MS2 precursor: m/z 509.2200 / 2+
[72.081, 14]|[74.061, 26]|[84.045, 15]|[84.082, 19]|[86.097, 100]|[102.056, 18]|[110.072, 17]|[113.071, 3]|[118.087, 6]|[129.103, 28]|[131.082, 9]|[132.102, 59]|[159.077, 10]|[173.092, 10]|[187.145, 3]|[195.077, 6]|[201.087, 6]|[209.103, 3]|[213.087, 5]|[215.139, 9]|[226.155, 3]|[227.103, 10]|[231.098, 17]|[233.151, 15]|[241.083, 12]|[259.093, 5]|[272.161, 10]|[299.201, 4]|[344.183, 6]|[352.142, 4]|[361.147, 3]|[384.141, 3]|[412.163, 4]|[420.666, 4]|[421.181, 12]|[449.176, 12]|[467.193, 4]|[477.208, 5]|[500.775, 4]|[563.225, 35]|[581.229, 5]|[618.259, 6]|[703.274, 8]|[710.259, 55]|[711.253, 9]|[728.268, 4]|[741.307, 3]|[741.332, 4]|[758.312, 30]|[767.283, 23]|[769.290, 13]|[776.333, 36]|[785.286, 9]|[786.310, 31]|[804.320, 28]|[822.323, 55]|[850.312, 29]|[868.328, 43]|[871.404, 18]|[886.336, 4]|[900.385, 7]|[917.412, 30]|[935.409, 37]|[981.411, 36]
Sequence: EEAHNM(ox)GTI
How sure: 0.99
Modified residues: oxidation on M6 | Elemental formula: C40H64N12O17S | Error: +2.1 ppm | Explained intensity: 52% | Bonds covered: 6 of 8 | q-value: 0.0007 | Taxon: Homo sapiens | Observed mass: 1016.425 Da | Residues whose order the peaks leave open: A3-H4
What each peak is:
74.061 imm T
84.045 imm E-18
86.097 imm L/I
102.056 a1
110.072 imm H
131.082 int. GT-28
132.102 y1
159.077 int. GT
173.092 int. EA-28
201.087 int. EA
209.103 int. AH
215.139 y2-18
231.098 a2
233.151 y2
241.083 b2-18
259.093 b2
272.161 y3-18
384.141 b7-18^2
449.176 b4-18
467.193 b4
563.225 b5-18
581.229 b5
710.259 b6-18
711.253 b6-17
728.268 b6
741.332 y7-18
767.283 b7-18
785.286 b7
868.328 b8-18
886.336 b8

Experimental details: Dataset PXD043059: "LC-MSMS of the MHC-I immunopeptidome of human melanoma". Source organism: Homo sapiens. The sample: extract: MHC class I immunoprecipitated peptides. The analysis was done without digesting the sample with a protease. Spectra were acquired on orbitrap.